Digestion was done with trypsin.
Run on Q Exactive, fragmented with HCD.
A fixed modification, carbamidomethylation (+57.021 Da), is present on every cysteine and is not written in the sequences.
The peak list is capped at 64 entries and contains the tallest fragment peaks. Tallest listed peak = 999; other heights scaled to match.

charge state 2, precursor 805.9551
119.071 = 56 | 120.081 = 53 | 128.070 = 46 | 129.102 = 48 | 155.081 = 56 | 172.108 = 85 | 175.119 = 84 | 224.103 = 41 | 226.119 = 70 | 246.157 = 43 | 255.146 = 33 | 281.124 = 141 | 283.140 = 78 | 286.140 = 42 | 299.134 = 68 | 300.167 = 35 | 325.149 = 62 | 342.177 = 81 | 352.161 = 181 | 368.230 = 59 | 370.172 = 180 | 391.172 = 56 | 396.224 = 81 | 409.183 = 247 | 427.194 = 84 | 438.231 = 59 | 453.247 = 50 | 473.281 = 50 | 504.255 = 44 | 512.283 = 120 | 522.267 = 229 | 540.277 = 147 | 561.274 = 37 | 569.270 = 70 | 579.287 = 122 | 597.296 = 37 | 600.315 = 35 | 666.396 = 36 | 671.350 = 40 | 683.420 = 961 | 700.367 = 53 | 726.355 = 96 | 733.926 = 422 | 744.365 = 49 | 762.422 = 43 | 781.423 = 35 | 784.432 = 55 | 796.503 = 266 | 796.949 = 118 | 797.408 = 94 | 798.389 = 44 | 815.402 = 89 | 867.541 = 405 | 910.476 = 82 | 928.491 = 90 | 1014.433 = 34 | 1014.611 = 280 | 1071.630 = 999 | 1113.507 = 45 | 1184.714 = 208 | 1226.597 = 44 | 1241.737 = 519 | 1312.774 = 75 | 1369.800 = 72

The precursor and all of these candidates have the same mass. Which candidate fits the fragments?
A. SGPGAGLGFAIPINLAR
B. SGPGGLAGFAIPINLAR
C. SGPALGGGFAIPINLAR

(A)

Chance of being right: 99%
Peaks accounted for: 1071.630 (y10); 683.420 (y6); 1241.737 (y12); 733.926 (y15(2+)); 867.541 (y8); 1014.611 (y9); 796.503 (y7); 409.183 (b6-H2O); 522.267 (b7-H2O); 1184.714 (y11); 352.161 (b5-H2O); 370.172 (b5); 540.277 (b7); 281.124 (b4-H2O); 579.287 (b8-H2O); 512.283 (a7); 796.949 (parent-H2O(2+)); 726.355 (b9-H2O); 928.491 (b11); 815.402 (b10); 175.119 (y1); 427.194 (b6); 910.476 (b11-H2O); 342.177 (a5); 396.224 (int(PGAGL)); 283.140 (int(GPGA)); 1312.774 (y13); 1369.800 (y14); 226.119 (int(PGA)); 299.134 (b4); 155.081 (int(GP)); 120.081 (imm F); 473.281 (y4); 453.247 (int(PGAGLG)); 744.365 (b9); 246.157 (y2); 224.103 (b3-H2O); 597.296 (b8); 666.396 (y6-NH3)